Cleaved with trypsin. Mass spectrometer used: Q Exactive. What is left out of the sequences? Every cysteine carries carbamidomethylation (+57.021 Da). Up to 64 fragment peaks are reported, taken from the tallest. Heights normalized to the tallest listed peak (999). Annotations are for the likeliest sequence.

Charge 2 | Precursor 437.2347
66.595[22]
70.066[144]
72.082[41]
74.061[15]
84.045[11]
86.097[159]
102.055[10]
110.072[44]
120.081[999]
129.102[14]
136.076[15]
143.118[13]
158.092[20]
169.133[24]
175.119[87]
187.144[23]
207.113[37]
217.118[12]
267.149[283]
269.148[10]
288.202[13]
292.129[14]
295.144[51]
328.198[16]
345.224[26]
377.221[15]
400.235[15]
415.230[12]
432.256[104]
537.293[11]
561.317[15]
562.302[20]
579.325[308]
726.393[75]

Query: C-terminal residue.
Arginine (R).

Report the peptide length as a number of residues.
The peptide is 7 residues long.

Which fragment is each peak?
175.119	y1
288.202	y2
345.224	y3
432.256	y4
579.325	y5
726.393	y6
295.144	b2
158.092	y1-17
328.198	y3-17
415.230	y4-17
561.317	y5-18
562.302	y5-17
267.149	a2
292.129	internal FSG
86.097	L/I immonium
120.081	F immonium

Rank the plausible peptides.
FFFSGIR
Reliability: 0.99
Not ruled out: none found

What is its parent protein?
FHA domain protein (MXAN_3201, Q1D7H1), residues 91 to 97.

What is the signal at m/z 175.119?
What appears at m/z 175.119 is y1, namely the last residue (R), charge 1+.

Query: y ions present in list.
y1, y2, y3, y4, y5 and y6.